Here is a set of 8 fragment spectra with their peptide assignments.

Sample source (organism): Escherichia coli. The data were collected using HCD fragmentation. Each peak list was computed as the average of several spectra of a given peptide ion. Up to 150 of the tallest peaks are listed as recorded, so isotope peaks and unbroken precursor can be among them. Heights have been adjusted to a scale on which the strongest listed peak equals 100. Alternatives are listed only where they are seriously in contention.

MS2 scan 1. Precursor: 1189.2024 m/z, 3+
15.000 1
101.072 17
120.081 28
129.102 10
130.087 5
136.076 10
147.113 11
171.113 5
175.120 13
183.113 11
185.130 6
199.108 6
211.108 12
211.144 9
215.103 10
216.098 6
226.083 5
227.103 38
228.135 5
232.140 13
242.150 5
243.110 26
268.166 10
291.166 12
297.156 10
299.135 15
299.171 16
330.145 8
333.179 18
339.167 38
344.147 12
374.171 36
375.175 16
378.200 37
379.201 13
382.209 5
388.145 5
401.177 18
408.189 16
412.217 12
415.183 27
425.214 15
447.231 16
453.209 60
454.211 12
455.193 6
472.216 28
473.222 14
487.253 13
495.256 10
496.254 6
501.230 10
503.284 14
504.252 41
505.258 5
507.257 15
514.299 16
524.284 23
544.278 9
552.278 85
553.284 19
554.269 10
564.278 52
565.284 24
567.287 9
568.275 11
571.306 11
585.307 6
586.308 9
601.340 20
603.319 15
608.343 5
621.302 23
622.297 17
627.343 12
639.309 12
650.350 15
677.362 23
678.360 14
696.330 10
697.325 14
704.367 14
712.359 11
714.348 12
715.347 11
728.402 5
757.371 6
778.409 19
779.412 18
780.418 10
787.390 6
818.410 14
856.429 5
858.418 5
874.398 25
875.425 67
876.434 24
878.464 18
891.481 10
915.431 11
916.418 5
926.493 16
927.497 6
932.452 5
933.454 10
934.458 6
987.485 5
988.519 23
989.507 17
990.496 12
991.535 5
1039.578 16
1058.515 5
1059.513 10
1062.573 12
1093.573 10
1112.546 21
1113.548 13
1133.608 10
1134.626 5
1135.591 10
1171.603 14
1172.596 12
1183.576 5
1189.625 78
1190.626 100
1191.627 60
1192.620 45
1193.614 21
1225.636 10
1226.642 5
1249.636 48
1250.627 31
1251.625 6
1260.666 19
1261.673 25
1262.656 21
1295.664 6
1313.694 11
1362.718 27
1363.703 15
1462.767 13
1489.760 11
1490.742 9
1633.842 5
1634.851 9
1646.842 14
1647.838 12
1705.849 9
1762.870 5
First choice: DVEAVLSSDSYPFFLDAMYGDMPNNWSPELR
Estimated probability: 90%
Other contenders: none in contention
PTMs: none | Calculated mass: 3564.5854 Da | Explained intensity: 8% | Cleavages seen: 10 of 30 | Order not shown by the fragments: D1-V2, V5-L6, S7-D9, S10-D21, P23-W26, P28-L30
Assignments: 120.08 [immonium F] | 136.08 [immonium Y] | 175.12 [y_1] | 215.10 [b_2] | 344.15 [b_3] | 415.18 [b_4] | 514.30 [y_4] | 601.34 [y_5] | 622.30 [y_10++] | 627.34 [b_6] | 916.42 [b_9] | 1112.55 [y_9] | 1113.55 [y_9 isotope]

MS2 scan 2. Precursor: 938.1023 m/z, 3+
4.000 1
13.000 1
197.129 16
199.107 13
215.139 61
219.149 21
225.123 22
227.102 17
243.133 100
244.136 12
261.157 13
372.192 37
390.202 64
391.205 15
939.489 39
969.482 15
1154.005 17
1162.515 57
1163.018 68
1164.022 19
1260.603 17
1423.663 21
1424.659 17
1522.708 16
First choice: ELFVPETNC[Carbamidomethyl]AEVYYQFREEFNK
Estimated probability: 90%
Other contenders: none in contention
PTMs: carbamidomethylation on C9 | Calculated mass: 2811.2850 Da | Explained intensity: 86% | Cleavages seen: 7 of 21 | Order not shown by the fragments: E1-L2, P5-V12, Y14-Q15, F16-F20, N21-K22
Assignments: 197.13 [internal VP] | 199.11 [internal PE-CO] | 215.14 [a_2] | 225.12 [b_2-H2O] | 227.10 [internal PE] | 243.13 [b_2] | 244.14 [b_2 isotope] | 261.16 [y_2] | 372.19 [b_3-H2O] | 390.20 [b_3] | 391.21 [b_3 isotope] | 969.48 [y_7] | 1154.01 [y_18-NH3++] | 1162.52 [y_18++] | 1163.02 [y_18++ isotope] | 1260.60 [y_9] | 1423.66 [y_10] | 1424.66 [y_10 isotope]

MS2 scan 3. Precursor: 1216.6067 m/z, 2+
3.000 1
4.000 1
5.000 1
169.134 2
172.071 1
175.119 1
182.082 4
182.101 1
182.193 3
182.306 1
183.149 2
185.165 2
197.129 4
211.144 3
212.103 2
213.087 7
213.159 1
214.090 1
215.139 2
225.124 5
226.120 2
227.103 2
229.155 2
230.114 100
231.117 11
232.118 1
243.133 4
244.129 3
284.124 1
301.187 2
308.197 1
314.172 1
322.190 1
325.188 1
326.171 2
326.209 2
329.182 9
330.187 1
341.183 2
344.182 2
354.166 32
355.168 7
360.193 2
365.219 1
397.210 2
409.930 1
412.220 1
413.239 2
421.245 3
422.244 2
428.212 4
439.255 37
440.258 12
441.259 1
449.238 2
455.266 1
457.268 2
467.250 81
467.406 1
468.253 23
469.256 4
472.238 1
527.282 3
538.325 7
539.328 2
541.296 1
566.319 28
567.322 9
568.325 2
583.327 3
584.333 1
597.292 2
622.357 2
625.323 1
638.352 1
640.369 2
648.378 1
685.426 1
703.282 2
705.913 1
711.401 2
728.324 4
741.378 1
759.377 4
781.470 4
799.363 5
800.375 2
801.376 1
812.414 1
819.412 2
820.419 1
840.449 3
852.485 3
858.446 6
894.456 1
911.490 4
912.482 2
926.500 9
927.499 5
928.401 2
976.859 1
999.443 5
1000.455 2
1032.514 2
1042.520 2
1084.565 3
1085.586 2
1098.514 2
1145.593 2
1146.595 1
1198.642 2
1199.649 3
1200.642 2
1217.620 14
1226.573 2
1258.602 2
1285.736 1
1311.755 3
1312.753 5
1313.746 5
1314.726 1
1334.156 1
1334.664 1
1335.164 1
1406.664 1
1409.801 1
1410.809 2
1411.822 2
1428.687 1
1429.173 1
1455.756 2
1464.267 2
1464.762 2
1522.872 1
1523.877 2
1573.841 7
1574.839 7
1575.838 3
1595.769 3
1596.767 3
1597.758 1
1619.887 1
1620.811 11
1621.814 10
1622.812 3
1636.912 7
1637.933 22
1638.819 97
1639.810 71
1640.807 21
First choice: ELAVQVAEAMTDFSKHMRGVNV
Estimated probability: 90%
Other contenders: none in contention
PTMs: none | Calculated mass: 2431.1988 Da | Explained intensity: 7% | Cleavages seen: 11 of 21 | Order not shown by the fragments: E1-L2, T11-D12, F13-K15, H16-V22
Assignments: 215.14 [a_2] | 225.12 [b_2-H2O] | 243.13 [b_2] | 314.17 [b_3] | 413.24 [b_4] | 527.28 [y_5-NH3] | 541.30 [b_5] | 622.36 [b_6-H2O] | 640.37 [b_6] | 711.40 [b_7] | 812.41 [y_7] | 840.45 [b_8] | 894.46 [b_9-NH3] | 911.49 [b_9] | 912.48 [b_9 isotope] | 1042.52 [b_10] | 1258.60 [b_12] | 1620.81 [b_15] | 1621.81 [b_15 isotope] | 1622.81 [b_15 2nd isotope]

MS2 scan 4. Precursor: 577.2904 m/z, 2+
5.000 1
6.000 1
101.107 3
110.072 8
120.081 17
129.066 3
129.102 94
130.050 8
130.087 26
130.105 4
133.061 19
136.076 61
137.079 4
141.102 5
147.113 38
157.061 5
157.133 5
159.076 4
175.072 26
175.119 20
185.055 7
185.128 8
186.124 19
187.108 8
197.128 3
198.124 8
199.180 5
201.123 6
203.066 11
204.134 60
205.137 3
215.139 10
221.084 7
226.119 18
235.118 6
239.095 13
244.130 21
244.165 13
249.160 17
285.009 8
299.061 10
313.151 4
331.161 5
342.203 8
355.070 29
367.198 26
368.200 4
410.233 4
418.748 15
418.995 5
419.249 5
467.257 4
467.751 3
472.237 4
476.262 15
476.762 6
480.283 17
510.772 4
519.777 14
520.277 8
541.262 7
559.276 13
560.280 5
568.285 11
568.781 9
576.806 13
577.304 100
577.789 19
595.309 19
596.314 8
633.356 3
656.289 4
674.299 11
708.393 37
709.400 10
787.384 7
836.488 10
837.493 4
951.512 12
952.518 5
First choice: DSN[Deamidated]KLDLYGK
Estimated probability: 99%
Other contenders: none in contention
PTMs: deamidation on N3 | Calculated mass: 1152.5663 Da | Explained intensity: 64% | Cleavages seen: 9 of 9 | Order not shown by the fragments: none
Assignments: 101.11 [immonium K] | 129.10 [y_1-H2O] | 130.09 [y_1-NH3] | 130.11 [y_1-H2O isotope] | 136.08 [immonium Y] | 137.08 [immonium Y isotope] | 147.11 [y_1] | 175.07 [a_2] | 185.06 [b_2-H2O] | 186.12 [y_2-H2O] | 187.11 [y_2-NH3] | 203.07 [b_2] | 204.13 [y_2] | 205.14 [y_2 isotope] | 244.13 [internal N[Deamidated]K] | 313.15 [internal SN[Deamidated]K-H2O] | 331.16 [internal SN[Deamidated]K] | 342.20 [internal LDL] | 367.20 [y_3] | 368.20 [y_3 isotope] | 410.23 [y_7-NH3++] | 418.75 [y_7++] | 419.25 [y_7++ isotope] | 467.26 [y_8-H2O++] | 467.75 [y_8-NH3++] | 472.24 [internal N[Deamidated]KLD] | 476.26 [y_8++] | 476.76 [y_8++ isotope] | 480.28 [y_4] | 510.77 [y_9-H2O++] | 519.78 [y_9++] | 520.28 [y_9++ isotope] | 541.26 [b_5-H2O] | 559.28 [b_5] | 560.28 [b_5 isotope] | 568.29 [prec-H2O++] | 568.78 [prec-H2O++ isotope] | 595.31 [y_5] | 596.31 [y_5 isotope] | 656.29 [b_6-H2O] | 674.30 [b_6] | 708.39 [y_6] | 709.40 [y_6 isotope] | 787.38 [b_7] | 836.49 [y_7] | 837.49 [y_7 isotope] | 951.51 [y_8] | 952.52 [y_8 isotope]

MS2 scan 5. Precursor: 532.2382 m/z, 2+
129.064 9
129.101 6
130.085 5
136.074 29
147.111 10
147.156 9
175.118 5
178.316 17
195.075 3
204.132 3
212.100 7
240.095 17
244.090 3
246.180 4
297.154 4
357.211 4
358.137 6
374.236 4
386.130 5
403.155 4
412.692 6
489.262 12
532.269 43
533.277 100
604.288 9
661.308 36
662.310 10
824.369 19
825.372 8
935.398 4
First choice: E[Glu->pyro-Glu]QYGDDQVK
Estimated probability: 99%
Other contenders: none in contention
PTMs: cyclisation to pyroglutamate on E1 | Calculated mass: 1062.4618 Da | Explained intensity: 50% | Cleavages seen: 7 of 8 | Order not shown by the fragments: E1-Q2
Assignments: 129.10 [y_1-H2O] | 130.09 [y_1-NH3] | 136.07 [immonium Y] | 147.11 [y_1] | 212.10 [a_2] | 240.10 [b_2] | 244.09 [internal DQ] | 246.18 [y_2] | 357.21 [y_3-NH3] | 374.24 [y_3] | 386.13 [b_3-NH3] | 403.16 [b_3] | 412.69 [y_7++] | 489.26 [y_4] | 604.29 [y_5] | 661.31 [y_6] | 662.31 [y_6 isotope] | 824.37 [y_7] | 825.37 [y_7 isotope] | 935.40 [y_8-NH3]

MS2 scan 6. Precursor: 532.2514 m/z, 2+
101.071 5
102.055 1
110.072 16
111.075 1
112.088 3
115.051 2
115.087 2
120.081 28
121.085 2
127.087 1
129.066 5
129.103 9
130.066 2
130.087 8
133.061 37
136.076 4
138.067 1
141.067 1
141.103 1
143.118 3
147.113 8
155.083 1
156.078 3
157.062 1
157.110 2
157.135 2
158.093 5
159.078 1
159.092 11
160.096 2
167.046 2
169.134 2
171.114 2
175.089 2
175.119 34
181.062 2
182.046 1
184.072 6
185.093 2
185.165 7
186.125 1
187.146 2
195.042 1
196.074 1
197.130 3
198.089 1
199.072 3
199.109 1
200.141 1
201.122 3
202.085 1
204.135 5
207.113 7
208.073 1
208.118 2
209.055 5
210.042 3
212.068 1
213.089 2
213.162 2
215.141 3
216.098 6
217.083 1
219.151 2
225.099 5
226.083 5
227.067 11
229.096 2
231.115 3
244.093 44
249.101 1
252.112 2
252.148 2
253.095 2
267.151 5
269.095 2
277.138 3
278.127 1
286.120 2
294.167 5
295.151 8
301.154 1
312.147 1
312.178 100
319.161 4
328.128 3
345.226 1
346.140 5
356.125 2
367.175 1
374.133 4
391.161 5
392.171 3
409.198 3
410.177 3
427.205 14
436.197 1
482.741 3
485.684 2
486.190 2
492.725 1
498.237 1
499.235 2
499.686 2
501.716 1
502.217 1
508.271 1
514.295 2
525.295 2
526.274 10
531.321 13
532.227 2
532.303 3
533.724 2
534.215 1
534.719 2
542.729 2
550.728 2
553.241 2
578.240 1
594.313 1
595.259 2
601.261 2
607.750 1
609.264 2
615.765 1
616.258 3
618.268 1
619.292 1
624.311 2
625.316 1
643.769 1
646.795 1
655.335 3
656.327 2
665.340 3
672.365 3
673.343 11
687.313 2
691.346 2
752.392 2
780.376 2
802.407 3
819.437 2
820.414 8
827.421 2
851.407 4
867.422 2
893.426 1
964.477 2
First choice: DQFFVN[Deamidated]HR
Estimated probability: 99%
Other contenders: none in contention
PTMs: deamidation on N6 | Calculated mass: 1062.4883 Da | Explained intensity: 51% | Cleavages seen: 6 of 7 | Order not shown by the fragments: D1-Q2
Assignments: 101.07 [immonium Q] | 110.07 [immonium H] | 111.08 [immonium H isotope] | 112.09 [immonium R-NH3] | 120.08 [immonium F] | 121.09 [immonium F isotope] | 157.11 [y_1-H2O] | 158.09 [y_1-NH3] | 175.12 [y_1] | 216.10 [a_2] | 225.10 [internal N[Deamidated]H-CO] | 226.08 [b_2-H2O] | 227.07 [b_2-NH3] | 244.09 [b_2] | 253.10 [internal N[Deamidated]H] | 294.17 [y_2-H2O] | 295.15 [y_2-NH3] | 312.18 [y_2] | 374.13 [b_3-NH3] | 391.16 [b_3] | 392.17 [b_3 isotope] | 409.20 [y_3-H2O] | 410.18 [y_3-NH3] | 427.21 [y_3] | 499.24 [internal FVN[Deamidated]H] | 508.27 [y_4-H2O] | 526.27 [y_4] | 619.29 [b_5-H2O] | 673.34 [y_5] | 820.41 [y_6]

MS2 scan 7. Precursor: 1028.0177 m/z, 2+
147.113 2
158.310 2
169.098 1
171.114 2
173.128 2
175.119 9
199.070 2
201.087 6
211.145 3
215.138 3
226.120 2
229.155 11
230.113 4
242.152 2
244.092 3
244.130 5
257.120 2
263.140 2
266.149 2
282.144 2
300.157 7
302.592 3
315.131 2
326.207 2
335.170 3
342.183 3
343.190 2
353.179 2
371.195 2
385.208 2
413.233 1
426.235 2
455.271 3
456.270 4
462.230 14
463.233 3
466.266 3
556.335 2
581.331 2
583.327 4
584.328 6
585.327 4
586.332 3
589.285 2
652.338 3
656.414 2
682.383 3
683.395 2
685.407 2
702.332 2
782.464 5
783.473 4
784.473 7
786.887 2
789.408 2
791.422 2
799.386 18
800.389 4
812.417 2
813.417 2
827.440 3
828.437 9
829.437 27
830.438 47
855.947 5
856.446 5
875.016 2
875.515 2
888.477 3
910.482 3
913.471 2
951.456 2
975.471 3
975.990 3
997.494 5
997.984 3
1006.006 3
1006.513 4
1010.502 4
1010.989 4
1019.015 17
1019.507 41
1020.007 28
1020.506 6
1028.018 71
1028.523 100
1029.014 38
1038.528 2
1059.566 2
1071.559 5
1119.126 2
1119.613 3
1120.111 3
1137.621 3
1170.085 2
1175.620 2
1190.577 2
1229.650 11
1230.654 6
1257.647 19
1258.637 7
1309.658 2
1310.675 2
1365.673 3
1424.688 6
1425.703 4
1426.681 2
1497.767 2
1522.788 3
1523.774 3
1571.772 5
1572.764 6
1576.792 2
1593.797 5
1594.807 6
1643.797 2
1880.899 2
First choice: EAVLAFN[Deamidated]GDVQVETFSSLK
Estimated probability: 99%
Other contenders: none in contention
PTMs: deamidation on N7 | Calculated mass: 2054.0208 Da | Explained intensity: 47% | Cleavages seen: 12 of 18 | Order not shown by the fragments: E1-A2, G8-D9, V12-E13, F15-L18
Assignments: 147.11 [y_1] | 201.09 [b_2] | 282.14 [b_3-H2O] | 300.16 [b_3] | 413.23 [b_4] | 466.27 [b_5-H2O] | 581.33 [y_5] | 682.38 [y_6] | 683.40 [y_6 isotope] | 910.48 [y_8] | 1019.02 [prec-H2O++] | 1019.51 [prec-NH3++] | 1020.01 [prec-NH3++ isotope] | 1020.51 [prec-NH3++ 2nd isotope] | 1028.02 [prec++] | 1028.52 [prec++ isotope] | 1029.01 [prec++ 2nd isotope] | 1038.53 [y_9] | 1119.61 [y_10-H2O] | 1137.62 [y_10] | 1309.66 [y_12] | 1310.68 [y_12 isotope] | 1424.69 [y_13] | 1425.70 [y_13 isotope] | 1571.77 [y_14] | 1572.76 [y_14 isotope]

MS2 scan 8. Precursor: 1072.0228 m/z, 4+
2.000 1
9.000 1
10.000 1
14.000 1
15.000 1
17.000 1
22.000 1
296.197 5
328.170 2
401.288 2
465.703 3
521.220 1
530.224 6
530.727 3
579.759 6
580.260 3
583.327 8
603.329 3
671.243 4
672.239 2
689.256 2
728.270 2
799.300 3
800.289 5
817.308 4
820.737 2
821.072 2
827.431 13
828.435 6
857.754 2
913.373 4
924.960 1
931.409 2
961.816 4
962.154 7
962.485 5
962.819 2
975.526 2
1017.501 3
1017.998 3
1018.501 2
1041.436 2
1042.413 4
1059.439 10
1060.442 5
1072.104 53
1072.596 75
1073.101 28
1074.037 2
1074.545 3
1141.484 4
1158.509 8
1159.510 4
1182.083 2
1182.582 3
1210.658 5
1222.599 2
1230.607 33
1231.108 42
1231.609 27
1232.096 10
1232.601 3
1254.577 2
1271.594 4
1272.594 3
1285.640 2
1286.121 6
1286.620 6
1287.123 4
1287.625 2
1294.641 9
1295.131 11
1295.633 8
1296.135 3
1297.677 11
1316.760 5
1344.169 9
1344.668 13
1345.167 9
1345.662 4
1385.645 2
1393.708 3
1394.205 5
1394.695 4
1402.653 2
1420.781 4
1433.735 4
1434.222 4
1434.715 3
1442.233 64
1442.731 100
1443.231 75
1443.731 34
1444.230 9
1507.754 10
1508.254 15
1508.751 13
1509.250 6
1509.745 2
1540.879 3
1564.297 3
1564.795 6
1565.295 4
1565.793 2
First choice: EEMNNAGAIEVLMPVVQPSELWQESGRWEQYGPELLR
Estimated probability: 90%
Other contenders: none in contention
PTMs: none | Calculated mass: 4284.0620 Da | Explained intensity: 72% | Cleavages seen: 15 of 36 | Order not shown by the fragments: E1-A6, G7-A8, I9-E10, S19-E20, W22-E29, Q30-E34, L35-R37
Assignments: 296.20 [internal PVV] | 328.17 [internal MPV] | 401.29 [y_3] | 671.24 [b_6-H2O] | 672.24 [b_6-H2O isotope] | 689.26 [b_6] | 728.27 [b_7-H2O] | 799.30 [b_8-H2O] | 800.29 [b_8-NH3] | 817.31 [b_8] | 820.74 [y_20+++] | 821.07 [y_20+++ isotope] | 913.37 [b_9-NH3] | 961.82 [y_24+++] | 962.15 [y_24+++ isotope] | 962.49 [y_24+++ 2nd isotope] | 962.82 [y_24+++ 3rd isotope] | 975.53 [y_8] | 1017.50 [y_16++] | 1018.00 [y_16++ isotope] | 1018.50 [y_16++ 2nd isotope] | 1041.44 [b_10-H2O] | 1042.41 [b_10-NH3] | 1059.44 [b_10] | 1060.44 [b_10 isotope] | 1074.04 [y_17++] | 1074.55 [y_17++ isotope] | 1141.48 [b_11-NH3] | 1158.51 [b_11] | 1159.51 [b_11 isotope] | 1182.08 [y_19++] | 1182.58 [y_19++ isotope] | 1230.61 [y_20++] | 1231.11 [y_20++ isotope] | 1231.61 [y_20++ 2nd isotope] | 1232.10 [y_20++ 3rd isotope] | 1254.58 [b_12-NH3] | 1271.59 [b_12] | 1272.59 [b_12 isotope] | 1285.64 [y_21-H2O++] | 1286.12 [y_21-NH3++] | 1286.62 [y_21-NH3++ isotope] | 1287.12 [y_21-NH3++ 2nd isotope] | 1287.63 [y_21-NH3++ 3rd isotope] | 1294.64 [y_21++] | 1295.13 [y_21++ isotope] | 1295.63 [y_21++ 2nd isotope] | 1296.14 [y_21++ 3rd isotope] | 1344.17 [y_22++] | 1344.67 [y_22++ isotope] | 1345.17 [y_22++ 2nd isotope] | 1345.66 [y_22++ 3rd isotope] | 1393.71 [y_23++] | 1394.21 [y_23++ isotope] | 1394.70 [y_23++ 2nd isotope] | 1402.65 [b_13] | 1433.74 [y_24-NH3++] | 1434.22 [y_24-NH3++ isotope] | 1434.72 [y_24-NH3++ 2nd isotope] | 1442.23 [y_24++] | 1442.73 [y_24++ isotope] | 1443.23 [y_24++ 2nd isotope] | 1443.73 [y_24++ 3rd isotope] | 1507.75 [y_25++] | 1508.25 [y_25++ isotope] | 1508.75 [y_25++ 2nd isotope] | 1509.25 [y_25++ 3rd isotope] | 1564.30 [y_26++] | 1564.80 [y_26++ isotope] | 1565.30 [y_26++ 2nd isotope] | 1565.79 [y_26++ 3rd isotope]